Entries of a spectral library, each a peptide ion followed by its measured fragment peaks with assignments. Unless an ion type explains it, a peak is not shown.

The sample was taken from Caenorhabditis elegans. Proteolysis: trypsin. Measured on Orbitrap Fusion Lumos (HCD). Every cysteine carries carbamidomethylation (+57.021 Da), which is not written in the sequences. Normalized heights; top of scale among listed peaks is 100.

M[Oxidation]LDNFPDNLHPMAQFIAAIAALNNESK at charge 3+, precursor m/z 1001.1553
233.13;100 a2|234.14;28 y2|261.13;50 b2|327.13;37 int. PDN|358.14;22 b3-18
363.19;27 y3|376.16;33 b3|426.20;29 b4-64|477.23;27 y4|490.20;33 b4
574.25;25 y5-17|591.27;54 y5|637.27;45 b5|704.36;38 y6|775.40;53 y7
846.43;61 y8|959.51;49 y9|1030.56;34 y10|1101.58;49 y11|1183.11;26 y22^2
1183.60;48 y22^2+i|1788.93;27 y17
Est. probability: 99%